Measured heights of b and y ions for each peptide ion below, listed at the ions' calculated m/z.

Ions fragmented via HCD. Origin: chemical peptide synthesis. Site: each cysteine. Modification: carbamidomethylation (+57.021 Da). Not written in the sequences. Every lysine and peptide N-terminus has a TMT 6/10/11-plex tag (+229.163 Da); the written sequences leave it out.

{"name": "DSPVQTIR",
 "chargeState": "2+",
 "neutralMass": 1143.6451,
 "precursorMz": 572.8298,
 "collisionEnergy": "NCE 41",
 "x": [857.46,800.46,756.41,713.43,628.35,616.38,529.28,517.31,432.23,389.25,357.22,345.20,288.20,175.12],
 "abundance": [190,1000,470,280,780,40,100,80,610,90,10,570,140,950],
 "label": ["b(6)+","y(7)+","b(5)+","y(6)+","b(4)+","y(5)+","b(3)+","y(4)+","b(2)+","y(3)+","y(6)++","b(1)+","y(2)+","y(1)+"]}

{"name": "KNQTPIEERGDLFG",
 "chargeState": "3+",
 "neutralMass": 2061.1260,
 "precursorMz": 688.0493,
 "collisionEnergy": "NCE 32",
 "x": [1475.71,1233.61,1132.56,1035.51,930.58,922.43,920.52,863.98,829.53,793.38,701.47,699.90,664.34,635.38,587.43,570.86,566.79,514.32,465.79,415.27,351.24,294.22,223.11],
 "abundance": [20,70,450,50,60,70,30,70,40,200,30,150,110,380,70,250,50,20,1000,550,170,120,190],
 "label": ["y(13)+","y(11)+","y(10)+","y(9)+","b(4)+","y(8)+","b(12)++","b(11)++","b(3)+","y(7)+","b(2)+","b(8)++","y(6)+","b(7)++","b(1)+","b(6)++","y(10)++","b(5)++","b(4)++","b(3)++","b(2)++","b(1)++","y(2)+"]}

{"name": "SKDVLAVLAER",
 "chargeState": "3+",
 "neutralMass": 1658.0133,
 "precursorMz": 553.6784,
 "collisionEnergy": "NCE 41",
 "x": [1072.68,1001.64,985.57,888.56,870.54,789.49,771.47,678.44,671.92,658.39,642.92,586.38,536.84,501.32,488.28,444.78,395.25,386.24,375.20,337.73,317.20,304.16,175.12],
 "abundance": [60,30,70,30,230,50,140,30,30,180,110,400,920,420,80,320,1000,20,70,30,50,40,690],
 "label": ["b(6)+","b(5)+","y(9)+","b(4)+","y(8)+","b(3)+","y(7)+","b(9)++","y(10)++","y(6)+","b(8)++","b(7)++","b(6)++","b(5)++","y(4)+","b(4)++","b(3)++","y(7)++","y(3)+","b(2)++","b(1)+","y(2)+","y(1)+"]}

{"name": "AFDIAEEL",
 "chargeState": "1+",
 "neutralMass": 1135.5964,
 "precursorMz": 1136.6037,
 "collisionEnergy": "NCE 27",
 "x": [1005.51,876.47,836.40,747.42,676.39,563.30,448.28,301.21],
 "abundance": [630,600,10,510,600,1000,180,180],
 "label": ["b(7)+","b(6)+","y(7)+","b(5)+","b(4)+","b(3)+","b(2)+","b(1)+"]}

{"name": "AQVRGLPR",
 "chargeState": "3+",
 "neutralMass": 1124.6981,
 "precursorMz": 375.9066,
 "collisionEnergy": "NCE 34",
 "x": [528.33,442.28,429.27,427.77,413.26,385.26,371.23,349.23,342.72,301.21,299.69,272.17,175.12,136.59],
 "abundance": [180,890,770,1000,160,100,360,90,220,250,40,400,490,40],
 "label": ["b(3)+","y(4)+","b(2)+","b(6)++","y(7)++","y(3)+","b(5)++","y(6)++","b(4)++","b(1)+","y(5)++","y(2)+","y(1)+","y(2)++"]}

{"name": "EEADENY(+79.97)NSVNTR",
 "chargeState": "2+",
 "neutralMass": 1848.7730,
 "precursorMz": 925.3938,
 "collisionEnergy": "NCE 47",
 "x": [1274.48,1176.47,933.38,917.40,803.36,690.35,674.32,576.31,559.29,489.28,488.26,390.21,359.21,276.17,175.12],
 "abundance": [40,50,30,390,390,80,1000,200,310,210,640,270,750,270,720],
 "label": ["b(8)+","y(9)+","y(7)+","b(6)+","b(5)+","y(6)+","b(4)+","y(5)+","b(3)+","y(4)+","b(2)+","y(3)+","b(1)+","y(2)+","y(1)+"]}

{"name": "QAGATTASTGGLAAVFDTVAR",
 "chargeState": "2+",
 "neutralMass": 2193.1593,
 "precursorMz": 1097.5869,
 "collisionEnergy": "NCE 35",
 "x": [1836.95,1765.91,1748.90,1637.85,1536.80,1435.75,1387.74,1364.72,1316.70,1277.68,1245.66,1176.64,1132.58,1119.62,1075.56,1062.59,1018.54,949.51,917.49,830.46,759.42,708.37,658.37,561.30,557.32,486.29,446.27,429.27,358.23,246.16,175.12],
 "abundance": [350,240,110,200,240,250,140,360,100,140,170,260,170,130,380,70,120,140,150,300,270,90,260,120,300,270,1000,350,690,50,490],
 "label": ["y(20)+","y(19)+","b(17)+","y(17)+","y(16)+","y(15)+","b(14)+","y(14)+","b(13)+","y(13)+","b(12)+","y(12)+","b(11)+","y(11)+","b(10)+","y(10)+","b(9)+","y(9)+","b(8)+","b(7)+","b(6)+","y(6)+","b(5)+","y(5)+","b(4)+","b(3)+","y(4)+","b(2)+","b(1)+","y(2)+","y(1)+"]}

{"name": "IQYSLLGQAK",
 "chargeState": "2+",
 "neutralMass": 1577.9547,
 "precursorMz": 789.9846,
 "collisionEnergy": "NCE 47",
 "x": [1108.66,1004.60,947.58,945.59,858.56,834.49,745.48,721.41,634.38,632.39,575.37,471.31,447.31,376.28,343.25],
 "abundance": [10,30,30,20,20,110,80,390,280,190,50,810,260,370,1000],
 "label": ["y(8)+","b(7)+","b(6)+","y(7)+","y(6)+","b(5)+","y(5)+","b(4)+","b(3)+","y(4)+","y(3)+","b(2)+","y(2)+","y(1)+","b(1)+"]}

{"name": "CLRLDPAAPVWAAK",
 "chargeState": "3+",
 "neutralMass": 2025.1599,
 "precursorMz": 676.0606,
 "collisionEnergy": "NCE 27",
 "x": [1139.68,1126.62,900.55,887.50,803.50,790.43,754.92,704.43,661.88,612.34,563.82,528.30,518.35,450.78,447.31,444.25,376.28,352.72],
 "abundance": [130,30,50,20,20,30,50,130,110,40,90,20,110,70,110,1000,60,20],
 "label": ["y(9)+","b(8)+","y(6)+","b(5)+","y(5)+","b(12)++","b(11)++","y(4)+","b(10)++","b(9)++","b(8)++","b(7)++","y(3)+","y(6)++","y(2)+","b(5)++","y(1)+","y(4)++"]}

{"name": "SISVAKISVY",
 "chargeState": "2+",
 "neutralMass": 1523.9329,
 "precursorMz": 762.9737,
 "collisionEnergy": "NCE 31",
 "x": [1208.75,1157.77,1095.66,1044.68,1008.63,909.56,838.52,687.42,672.44,622.90,616.39,579.39,522.84,517.32,430.29,317.20,281.15],
 "abundance": [110,20,230,20,80,190,100,140,930,1000,160,580,450,140,190,190,10],
 "label": ["y(9)+","b(7)+","y(8)+","b(6)+","y(7)+","y(6)+","y(5)+","b(5)+","b(9)++","b(8)++","b(4)+","b(7)++","b(6)++","b(3)+","b(2)+","b(1)+","y(2)+"]}

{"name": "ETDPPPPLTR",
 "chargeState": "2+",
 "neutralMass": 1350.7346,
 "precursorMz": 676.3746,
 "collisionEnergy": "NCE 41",
 "x": [777.46,680.41,672.34,583.36,575.29,486.30,460.26,359.21,276.17,175.12],
 "abundance": [1000,80,130,100,660,30,50,110,10,100],
 "label": ["y(7)+","y(6)+","b(4)+","y(5)+","b(3)+","y(4)+","b(2)+","b(1)+","y(2)+","y(1)+"]}

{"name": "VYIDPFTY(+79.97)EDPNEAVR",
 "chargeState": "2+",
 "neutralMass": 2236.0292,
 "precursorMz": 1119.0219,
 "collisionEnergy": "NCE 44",
 "x": [1517.63,1437.65,964.53,800.39,720.41,685.36,605.39,588.31,492.30,474.27,345.22,329.24,274.19,175.12],
 "abundance": [10,20,10,20,360,1000,80,20,390,40,140,540,40,230],
 "label": ["y(12)+","b(9)+","b(6)+","y(7)+","b(4)+","y(6)+","b(3)+","y(5)+","b(2)+","y(4)+","y(3)+","b(1)+","y(2)+","y(1)+"]}